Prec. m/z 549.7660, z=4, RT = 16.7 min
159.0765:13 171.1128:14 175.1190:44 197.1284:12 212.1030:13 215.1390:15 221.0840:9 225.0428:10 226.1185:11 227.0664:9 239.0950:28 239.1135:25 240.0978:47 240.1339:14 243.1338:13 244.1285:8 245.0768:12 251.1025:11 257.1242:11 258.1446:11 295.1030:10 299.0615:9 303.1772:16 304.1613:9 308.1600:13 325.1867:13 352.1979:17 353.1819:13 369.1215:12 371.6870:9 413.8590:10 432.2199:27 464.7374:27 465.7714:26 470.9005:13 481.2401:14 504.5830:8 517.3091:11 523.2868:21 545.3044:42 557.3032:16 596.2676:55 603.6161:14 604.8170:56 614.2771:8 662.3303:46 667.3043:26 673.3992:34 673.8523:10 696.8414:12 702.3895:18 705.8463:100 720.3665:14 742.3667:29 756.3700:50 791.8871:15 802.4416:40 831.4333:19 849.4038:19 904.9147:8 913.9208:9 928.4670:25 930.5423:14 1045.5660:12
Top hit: QQIEDATSDYDKEKLQER, confident, 99%
Mods: none
Chemical formula: C91H146N26O37
Theoretical neutral mass: 2195.0342 Da
Precursor mass error: +0.3 ppm
Bonds covered: 16 of 17
Protein: Chaperonin GroEL (groL1, B6ENX0)
Protein positions: 351-368
Taxon: Aliivibrio salmonicida
Measured neutral mass: 2195.035 Da
Peak identities: {"705.8463": "y11++", "604.8170": "y9++", "596.2676": "b5-H2O", "756.3700": "y12++", "240.0978": "b2-NH3", "662.3303": "y10++", "175.1190": "y1", "545.3044": "y4", "802.4416": "y6", "673.3992": "y5", "432.2199": "y3", "667.3043": "b6-H2O", "465.7714": "y7++", "239.1135": "b2-H2O", "523.2868": "y8++", "849.4038": "y14++", "352.1979": "b3-H2O", "215.1390": "int IE-CO", "791.8871": "y13++", "930.5423": "y7", "481.2401": "b4-H2O", "240.1339": "int KE-H2O", "243.1338": "int IE", "353.1819": "b3-NH3", "470.9005": "y11+++", "1045.5660": "y8", "696.8414": "y11-H2O++", "245.0768": "int ED", "257.1242": "b2", "258.1446": "int KE", "227.0664": "int ED-H2O", "913.9208": "y15++", "304.1613": "y2", "904.9147": "y15-H2O++", "614.2771": "b5", "504.5830": "y12+++", "244.1285": "int DK"}

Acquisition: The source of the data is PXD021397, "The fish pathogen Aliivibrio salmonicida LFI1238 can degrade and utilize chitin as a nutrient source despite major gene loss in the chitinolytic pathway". Species: Aliivibrio salmonicida LFI1238. Cultures in minimal medium with 1% beta-chitin harvested at mid-exponential phase; supernatant, pellet and chitin-bound fractions; BugBuster lysis, TCA precipitation, short SDS-gel cleanup, in-gel trypsin digestion, C18 ZipTip; label-free LC-MS/MS on Q Exactive. Sample details: strain: LFI1238; medium: minimal medium with 1% beta-chitin as sole carbon source; time: mid-exponential phase. Proteins were digested with trypsin. Recorded with HCD fragmentation (instrument: Q Exactive).